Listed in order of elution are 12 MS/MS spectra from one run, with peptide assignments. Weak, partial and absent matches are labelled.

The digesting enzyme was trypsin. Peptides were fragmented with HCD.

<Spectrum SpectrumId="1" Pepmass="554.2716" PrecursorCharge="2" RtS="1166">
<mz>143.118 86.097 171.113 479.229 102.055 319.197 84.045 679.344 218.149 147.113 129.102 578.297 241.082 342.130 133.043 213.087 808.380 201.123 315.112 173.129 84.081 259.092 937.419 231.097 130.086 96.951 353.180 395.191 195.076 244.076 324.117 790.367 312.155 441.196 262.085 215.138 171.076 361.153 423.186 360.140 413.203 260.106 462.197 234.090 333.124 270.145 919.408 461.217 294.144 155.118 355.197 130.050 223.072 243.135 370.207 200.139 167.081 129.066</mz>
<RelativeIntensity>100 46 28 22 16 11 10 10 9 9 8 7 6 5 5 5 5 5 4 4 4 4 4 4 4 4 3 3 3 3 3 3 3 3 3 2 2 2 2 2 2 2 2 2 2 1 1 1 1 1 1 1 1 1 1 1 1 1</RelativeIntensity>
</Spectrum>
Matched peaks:
- 147.113: y1
- 218.149: y2
- 319.197: y3
- 479.229: y4
- 578.297: y5
- 679.344: y6
- 808.380: y7
- 937.419: y8
- 171.113: b2
- 129.102: y1-H2O
- 130.086: y1-NH3
- 200.139: y2-H2O
- 201.123: y2-NH3
- 461.217: y4-H2O
- 462.197: y4-NH3
- 143.118: a2
- 213.087: internal-ET-H2O
- 215.138: internal-LE-CO
- 231.097: internal-ET
- 234.090: internal-C(+57.02)T-CO
- 241.082: internal-EE-H2O
- 243.135: internal-LE
- 244.076: internal-C(+57.02)T-H2O
- 259.092: internal-EE
- 260.106: internal-VC(+57.02)
- 262.085: internal-C(+57.02)T
- 315.112: internal-C(+57.02)TA-H2O
- 333.124: internal-C(+57.02)TA
- 342.130: internal-EET-H2O
- 360.140: internal-EET
- 361.153: internal-TVC(+57.02)
- 84.045: imm E-H2O
- 84.081: imm K-NH3
- 86.097: imm L/I
- 102.055: imm E
- 133.043: imm C(cam)
Proposed peptides: {"GLEETVC(+57.02)TAK": 0.99}
PTMs: carbamidomethylation on C7
Elemental formula: C45H78N12O18S
Theoretical neutral mass: 1106.5278 Da
Precursor error: +0.8 ppm
Intensity explained: 88%
Bonds covered: 8 of 9
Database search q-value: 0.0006

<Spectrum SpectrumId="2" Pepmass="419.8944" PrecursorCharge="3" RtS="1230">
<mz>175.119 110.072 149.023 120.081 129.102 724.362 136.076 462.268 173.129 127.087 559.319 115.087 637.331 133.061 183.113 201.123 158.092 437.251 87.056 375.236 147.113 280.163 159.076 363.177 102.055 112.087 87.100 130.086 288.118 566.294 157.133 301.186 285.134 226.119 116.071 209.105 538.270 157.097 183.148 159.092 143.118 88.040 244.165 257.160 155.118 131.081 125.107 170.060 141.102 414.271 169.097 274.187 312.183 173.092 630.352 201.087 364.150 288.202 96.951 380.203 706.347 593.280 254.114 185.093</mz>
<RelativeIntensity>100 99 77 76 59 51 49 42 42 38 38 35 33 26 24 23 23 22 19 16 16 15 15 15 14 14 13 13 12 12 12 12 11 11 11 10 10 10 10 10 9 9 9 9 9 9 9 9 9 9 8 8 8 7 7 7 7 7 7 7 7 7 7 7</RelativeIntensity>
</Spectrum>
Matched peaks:
- 175.119: y1
- 288.202: y2
- 375.236: y3
- 462.268: y4
- 559.319: y5
- 280.163: y5^2+
- 630.352: y6
- 380.203: b3
- 158.092: y1-NH3
- 226.119: b2-NH3
- 363.177: b3-NH3
- 110.072: imm H
- 112.087: imm R-NH3
- 120.081: imm F
Proposed peptides: {"K(+43.01)AHFTAPSSLR": 0.45, "(+43.01)-KAHFTAPSSLR": 0.10, "none of these": 0.45}
These differ only in where the modification sits.

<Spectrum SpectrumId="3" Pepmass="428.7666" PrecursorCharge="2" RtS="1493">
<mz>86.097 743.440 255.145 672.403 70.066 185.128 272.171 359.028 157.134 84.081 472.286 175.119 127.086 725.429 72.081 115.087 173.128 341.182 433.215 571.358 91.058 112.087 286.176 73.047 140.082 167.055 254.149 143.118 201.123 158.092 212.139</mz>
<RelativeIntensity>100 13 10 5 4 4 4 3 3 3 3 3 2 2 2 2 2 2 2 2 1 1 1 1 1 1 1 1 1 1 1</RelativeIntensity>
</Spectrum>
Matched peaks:
- 175.119: y1
- 272.171: y2
- 743.440: y7
- 201.123: b2
- 158.092: y1-NH3
- 255.145: y2-NH3
- 725.429: y7-H2O
- 173.128: a2
- 157.134: internal-IA-CO
- 185.128: internal-IA
- 70.066: imm P
- 86.097: imm L/I
- 112.087: imm R-NH3
Proposed peptides: {"LSIASIPR": 0.90}
PTMs: none
Elemental formula: C38H69N11O11
Theoretical neutral mass: 855.5178 Da
Precursor error: +1.0 ppm
Intensity explained: 81%
Bonds covered: 4 of 7

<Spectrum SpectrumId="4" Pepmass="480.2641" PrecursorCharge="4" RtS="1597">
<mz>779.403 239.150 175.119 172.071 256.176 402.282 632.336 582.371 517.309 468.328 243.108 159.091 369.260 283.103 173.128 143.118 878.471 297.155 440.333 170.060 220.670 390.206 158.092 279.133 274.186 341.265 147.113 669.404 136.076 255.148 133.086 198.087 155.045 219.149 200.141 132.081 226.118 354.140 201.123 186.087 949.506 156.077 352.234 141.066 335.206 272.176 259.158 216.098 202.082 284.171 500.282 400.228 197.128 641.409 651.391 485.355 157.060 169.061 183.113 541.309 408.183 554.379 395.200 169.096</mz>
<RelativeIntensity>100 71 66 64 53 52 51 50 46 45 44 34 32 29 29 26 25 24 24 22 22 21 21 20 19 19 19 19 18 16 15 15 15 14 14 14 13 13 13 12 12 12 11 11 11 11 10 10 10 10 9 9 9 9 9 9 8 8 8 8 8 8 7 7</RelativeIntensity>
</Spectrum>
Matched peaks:
- 175.119: y1
- 274.186: y2
- 402.282: y3
- 517.309: y4
- 259.158: y4^2+
- 632.336: y5
- 779.403: y6
- 390.206: y6^2+
- 878.471: y7
- 949.506: y8
- 256.176: b2
- 369.260: b3
- 468.328: b4
- 582.371: b5
- 669.404: b6
- 335.206: b6^2+
- 158.092: y1-NH3
- 500.282: y4-NH3
- 239.150: b2-NH3
- 352.234: b3-NH3
- 651.391: b6-H2O
- 341.265: a3
- 440.333: a4
- 554.379: a5
- 641.409: a6
- 172.071: internal-GN
- 186.087: internal-QG
- 198.087: internal-SQ-H2O
- 202.082: internal-NS
- 216.098: internal-SQ
- 243.108: internal-GNA
Proposed peptides: {"VRIVNSQGNAVFDDKVR selected as M+1": 0.99}
PTMs: none
Elemental formula: C82H137N27O26
Theoretical neutral mass: 1916.0228 Da
Intensity explained: 66%
Bonds covered: 13 of 16
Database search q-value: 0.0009

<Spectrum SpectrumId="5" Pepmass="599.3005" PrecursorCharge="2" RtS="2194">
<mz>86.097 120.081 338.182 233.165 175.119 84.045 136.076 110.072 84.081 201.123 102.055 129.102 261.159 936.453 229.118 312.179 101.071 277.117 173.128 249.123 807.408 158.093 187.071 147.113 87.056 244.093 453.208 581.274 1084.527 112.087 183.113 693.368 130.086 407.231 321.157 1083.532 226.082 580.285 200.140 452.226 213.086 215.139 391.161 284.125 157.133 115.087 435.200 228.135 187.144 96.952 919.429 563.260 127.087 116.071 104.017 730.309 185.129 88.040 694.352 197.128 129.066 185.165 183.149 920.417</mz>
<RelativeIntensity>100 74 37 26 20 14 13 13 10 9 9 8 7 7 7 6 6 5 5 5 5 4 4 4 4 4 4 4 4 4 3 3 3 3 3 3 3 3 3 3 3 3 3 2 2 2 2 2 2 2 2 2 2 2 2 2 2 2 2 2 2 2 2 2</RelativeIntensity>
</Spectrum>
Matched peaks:
- 175.119: y1
- 338.182: y2
- 452.226: y3
- 580.285: y4
- 693.368: y5
- 807.408: y6
- 936.453: y7
- 1083.532: y8
- 261.159: b2
- 158.093: y1-NH3
- 321.157: y2-NH3
- 435.200: y3-NH3
- 563.260: y4-NH3
- 919.429: y7-NH3
- 233.165: a2
- 200.140: internal-NL-CO
- 226.082: internal-EN-H2O
- 228.135: internal-NL
- 244.093: internal-EN
- 249.123: internal-FE-CO
- 277.117: internal-FE
- 391.161: internal-FEN
- 84.045: imm E-H2O
- 86.097: imm L/I
- 87.056: imm N
- 101.071: imm Q
- 102.055: imm E
- 112.087: imm R-NH3
- 120.081: imm F
- 136.076: imm Y
- 1084.527: y8 iso1
Proposed peptides: {"IFENLQNYR selected as M+1": 0.75, "none of these": 0.25}

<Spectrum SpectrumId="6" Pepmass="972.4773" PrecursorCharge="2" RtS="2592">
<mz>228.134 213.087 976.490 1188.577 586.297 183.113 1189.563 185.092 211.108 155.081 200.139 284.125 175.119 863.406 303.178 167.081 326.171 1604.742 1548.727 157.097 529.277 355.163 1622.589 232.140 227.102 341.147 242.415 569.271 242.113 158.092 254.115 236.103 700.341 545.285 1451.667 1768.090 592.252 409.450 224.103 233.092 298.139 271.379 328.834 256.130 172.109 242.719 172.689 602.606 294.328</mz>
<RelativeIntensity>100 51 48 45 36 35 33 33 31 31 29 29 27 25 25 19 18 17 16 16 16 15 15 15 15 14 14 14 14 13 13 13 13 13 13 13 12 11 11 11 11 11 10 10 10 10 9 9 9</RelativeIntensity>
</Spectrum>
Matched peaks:
- 175.119: y1
- 232.140: y2
- 303.178: y3
- 586.297: y5
- 700.341: y6
- 863.406: y7
- 976.490: y8
- 1188.577: y10
- 228.134: b2
- 158.092: y1-NH3
- 569.271: y5-NH3
- 211.108: b2-NH3
- 200.139: a2
- 155.081: internal-GP
- 157.097: internal-PS-CO
- 167.081: internal-PS-H2O
- 185.092: internal-PS
- 213.087: internal-PD
- 224.103: internal-GPS-H2O
- 242.113: internal-GPS
- 256.130: internal-PE(+57.02)-CO
- 284.125: internal-PE(+57.02)
- 326.171: internal-PDI
- 355.163: internal-PE(+57.02)A
Proposed peptides: {"LNIGPSSSPDIYNPE(+57.02)AGR": 0.75, "none of these": 0.25}

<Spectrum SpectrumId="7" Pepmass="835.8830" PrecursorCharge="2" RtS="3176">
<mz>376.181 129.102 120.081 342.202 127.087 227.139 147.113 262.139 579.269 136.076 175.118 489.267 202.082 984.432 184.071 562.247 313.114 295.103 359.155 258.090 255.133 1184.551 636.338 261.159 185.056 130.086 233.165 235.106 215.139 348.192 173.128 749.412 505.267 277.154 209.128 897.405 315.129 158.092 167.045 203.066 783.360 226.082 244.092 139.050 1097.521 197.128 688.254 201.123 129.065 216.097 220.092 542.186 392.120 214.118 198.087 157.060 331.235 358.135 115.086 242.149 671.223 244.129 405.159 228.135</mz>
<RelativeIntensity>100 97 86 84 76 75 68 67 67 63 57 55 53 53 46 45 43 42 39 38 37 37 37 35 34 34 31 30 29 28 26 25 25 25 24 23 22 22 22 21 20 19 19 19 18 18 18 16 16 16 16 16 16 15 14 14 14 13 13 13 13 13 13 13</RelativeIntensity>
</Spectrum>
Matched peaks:
- 147.113: y1
- 262.139: y2
- 376.181: y3
- 489.267: y4
- 636.338: y5
- 749.412: y6
- 203.066: b2
- 688.254: b6
- 129.102: y1-H2O
- 130.086: y1-NH3
- 244.129: y2-H2O
- 359.155: y3-NH3
- 185.056: b2-H2O
- 313.114: b3-H2O
- 542.186: b5-NH3
- 671.223: b6-NH3
- 315.129: internal-NEA
- 348.192: internal-AYL
- 358.135: internal-NNE
- 120.081: imm F
- 136.076: imm Y
Proposed peptides: {"(+27.99)-SSQNNEAYLFINDK": 0.50, "S(+27.99)SQNNEAYLFINDK": 0.20, "SS(+27.99)QNNEAYLFINDK": 0.20}
These differ only in where the modification sits.

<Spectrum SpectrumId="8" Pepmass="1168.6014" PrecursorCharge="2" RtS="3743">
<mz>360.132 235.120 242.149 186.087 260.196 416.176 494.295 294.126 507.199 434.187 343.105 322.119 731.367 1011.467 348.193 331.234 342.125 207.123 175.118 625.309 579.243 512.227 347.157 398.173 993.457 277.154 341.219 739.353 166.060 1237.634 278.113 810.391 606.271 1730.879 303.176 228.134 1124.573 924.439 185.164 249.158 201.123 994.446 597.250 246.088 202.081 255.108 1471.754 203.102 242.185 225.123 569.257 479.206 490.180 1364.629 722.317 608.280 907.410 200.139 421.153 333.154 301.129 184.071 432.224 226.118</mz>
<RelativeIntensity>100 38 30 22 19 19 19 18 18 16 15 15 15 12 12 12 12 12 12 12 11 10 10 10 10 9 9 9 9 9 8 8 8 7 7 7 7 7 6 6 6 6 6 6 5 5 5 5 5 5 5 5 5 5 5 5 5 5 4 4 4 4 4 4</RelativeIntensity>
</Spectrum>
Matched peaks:
- 260.196: y2
- 331.234: y3
- 494.295: y4
- 360.132: b3
- 507.199: b4
- 606.271: b5
- 242.185: y2-H2O
- 342.125: b3-H2O
- 343.105: b3-NH3
- 490.180: b4-NH3
- 479.206: a4
- 348.193: internal-IYA
- 512.227: internal-PHYN
- 625.309: internal-PHYNL
- 739.353: internal-PHYNLN
Proposed peptides: {"(+43.01)-NAMFVPHYNLNANSIIYALK": 0.15, "(+43.01)-NAMFVPHYNLNANSILYALK": 0.15, "none of these": 0.70}
Leucine and isoleucine cannot be told apart here.

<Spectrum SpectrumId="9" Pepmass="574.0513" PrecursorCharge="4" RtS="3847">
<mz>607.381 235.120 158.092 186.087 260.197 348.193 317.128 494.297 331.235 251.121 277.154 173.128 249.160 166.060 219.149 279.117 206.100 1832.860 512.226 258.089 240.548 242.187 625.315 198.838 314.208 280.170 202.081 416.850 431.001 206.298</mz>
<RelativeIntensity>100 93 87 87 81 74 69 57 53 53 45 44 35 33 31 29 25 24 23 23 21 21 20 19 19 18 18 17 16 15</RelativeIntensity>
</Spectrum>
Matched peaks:
- 260.197: y2
- 331.235: y3
- 494.297: y4
- 607.381: y5
- 186.087: b2
- 317.128: b3
- 242.187: y2-H2O
- 314.208: y3-NH3
- 158.092: a2
- 202.081: internal-NS
- 235.120: internal-PH
- 249.160: internal-IY-CO
- 251.121: internal-MF-CO
- 277.154: internal-IY
- 279.117: internal-MF
- 348.193: internal-IYA
- 512.226: internal-PHYN
Proposed peptides: {"NAMFVPHYNLNANSIIYALK": 0.45, "NAMFVPHYNLNANSILYALK": 0.45}
Leucine and isoleucine cannot be told apart here.

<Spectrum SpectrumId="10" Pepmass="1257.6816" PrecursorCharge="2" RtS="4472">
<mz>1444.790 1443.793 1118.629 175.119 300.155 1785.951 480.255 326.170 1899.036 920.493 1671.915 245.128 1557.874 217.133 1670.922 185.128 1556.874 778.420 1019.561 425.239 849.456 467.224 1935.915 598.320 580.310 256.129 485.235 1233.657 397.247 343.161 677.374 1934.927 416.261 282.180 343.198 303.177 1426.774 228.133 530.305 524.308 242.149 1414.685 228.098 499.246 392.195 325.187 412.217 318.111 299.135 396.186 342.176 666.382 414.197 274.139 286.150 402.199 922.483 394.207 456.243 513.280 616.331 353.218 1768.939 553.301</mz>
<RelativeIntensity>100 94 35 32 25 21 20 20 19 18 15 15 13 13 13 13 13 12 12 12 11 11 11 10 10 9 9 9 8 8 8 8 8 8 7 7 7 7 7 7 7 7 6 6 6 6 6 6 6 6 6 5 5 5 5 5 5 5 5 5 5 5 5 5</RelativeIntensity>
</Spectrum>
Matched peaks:
- 175.119: y1
- 303.177: y2
- 416.261: y3
- 530.305: y4
- 677.374: y5
- 778.420: y6
- 849.456: y7
- 920.493: y8
- 1019.561: y9
- 1118.629: y10
- 1233.657: y11
- 1443.793: y13
- 1556.874: y14
- 1670.922: y15
- 1785.951: y16
- 1899.036: y17
- 185.128: b2
- 242.149: b3
- 343.198: b4
- 616.331: b7
- 286.150: y2-NH3
- 513.280: y4-NH3
- 1426.774: y13-NH3
- 325.187: b4-H2O
- 412.217: b5-H2O
- 499.246: b6-H2O
- 598.320: b7-H2O
- 228.133: internal-NL
- 256.129: internal-SSV-H2O
- 274.139: internal-SSV
- 326.170: internal-PLD
- 343.161: internal-IN(+0.98)N
- 425.239: internal-PLDV
- 456.243: internal-IN(+0.98)NL
- 524.308: internal-PLDVV
- 1444.790: y13 iso1
- 1557.874: y14 iso1
- 1671.915: y15 iso1
Proposed peptides: {"LAGTSSVIN(+0.98)NLPLDVVAATFNLQR": 0.65, "LAGTSSVINN(+0.98)LPLDVVAATFNLQR": 0.30}
These differ only in where the modification sits.

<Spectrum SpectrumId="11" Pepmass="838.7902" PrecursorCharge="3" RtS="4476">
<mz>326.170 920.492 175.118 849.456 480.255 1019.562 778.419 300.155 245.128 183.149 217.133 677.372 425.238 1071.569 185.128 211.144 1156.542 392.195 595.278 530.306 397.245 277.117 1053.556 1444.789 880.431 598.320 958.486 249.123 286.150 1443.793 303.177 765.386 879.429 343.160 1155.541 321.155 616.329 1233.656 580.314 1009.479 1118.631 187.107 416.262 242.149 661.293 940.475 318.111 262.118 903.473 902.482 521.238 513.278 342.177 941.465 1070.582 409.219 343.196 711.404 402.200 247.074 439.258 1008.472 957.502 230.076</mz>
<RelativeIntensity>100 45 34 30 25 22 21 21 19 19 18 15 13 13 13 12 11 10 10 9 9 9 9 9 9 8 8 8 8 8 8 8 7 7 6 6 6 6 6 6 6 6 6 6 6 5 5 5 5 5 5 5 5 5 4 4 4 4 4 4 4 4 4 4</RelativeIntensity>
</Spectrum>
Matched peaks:
- 175.118: y1
- 303.177: y2
- 416.262: y3
- 530.306: y4
- 677.372: y5
- 778.419: y6
- 849.456: y7
- 920.492: y8
- 1019.562: y9
- 1118.631: y10
- 1233.656: y11
- 1443.793: y13
- 185.128: b2
- 242.149: b3
- 343.196: b4
- 616.329: b7
- 958.486: b10
- 1071.569: b11
- 286.150: y2-NH3
- 513.278: y4-NH3
- 902.482: y8-H2O
- 903.473: y8-NH3
- 598.320: b7-H2O
- 711.404: b8-H2O
- 940.475: b10-H2O
- 1053.556: b11-H2O
- 183.149: internal-LP-CO
- 187.107: internal-SV
- 211.144: internal-LP
- 230.076: internal-NN(+0.98)
- 249.123: internal-TF
- 262.118: internal-FN
- 326.170: internal-N(+0.98)LP
- 343.160: internal-INN(+0.98)
- 425.238: internal-PLDV
- 439.258: internal-N(+0.98)LPL
- 1444.789: y13 iso1
Proposed peptides: {"LAGTSSVINN(+0.98)LPLDVVAATFNLQR": 0.65, "LAGTSSVIN(+0.98)NLPLDVVAATFNLQR": 0.30}
These differ only in where the modification sits.

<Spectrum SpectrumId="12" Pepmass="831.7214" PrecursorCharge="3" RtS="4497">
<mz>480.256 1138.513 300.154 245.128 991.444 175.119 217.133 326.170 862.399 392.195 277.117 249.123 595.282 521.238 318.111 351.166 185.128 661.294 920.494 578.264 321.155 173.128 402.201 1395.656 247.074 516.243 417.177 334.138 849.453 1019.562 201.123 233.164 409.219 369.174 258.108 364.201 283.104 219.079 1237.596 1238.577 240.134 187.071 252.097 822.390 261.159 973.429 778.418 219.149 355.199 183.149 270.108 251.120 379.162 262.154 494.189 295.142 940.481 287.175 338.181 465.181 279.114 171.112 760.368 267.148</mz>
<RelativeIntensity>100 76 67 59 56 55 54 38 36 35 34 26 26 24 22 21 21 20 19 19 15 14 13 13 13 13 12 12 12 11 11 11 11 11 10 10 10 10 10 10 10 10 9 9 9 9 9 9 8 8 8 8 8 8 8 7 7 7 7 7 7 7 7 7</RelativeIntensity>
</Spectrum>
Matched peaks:
- 175.119: y1
- 338.181: y2
- 409.219: y3
- 480.256: y4
- 595.282: y5
- 862.399: y8
- 991.444: y9
- 1138.513: y10
- 1395.656: y13
- 185.128: b2
- 300.154: b3
- 578.264: b5
- 822.390: b7
- 321.155: y2-NH3
- 392.195: y3-NH3
- 973.429: y9-H2O
- 171.112: internal-GI
- 173.128: internal-TV-CO
- 187.071: internal-AD
- 201.123: internal-TV
- 217.133: internal-FP-CO
- 219.079: internal-DM-CO
- 245.128: internal-FP
- 247.074: internal-DM
- 249.123: internal-FE-CO
- 251.120: internal-MF-CO
- 258.108: internal-DAA
- 267.148: internal-FF-CO
- 277.117: internal-FE
- 279.114: internal-MF
- 295.142: internal-FF
- 318.111: internal-ADM
- 334.138: internal-FEG
- 465.181: internal-ADMF
- 521.238: internal-PFFE
Proposed peptides: {"IADMFPFFEGTVFEN(-17.03)GIDAAYR": 0.70, "none of these": 0.30}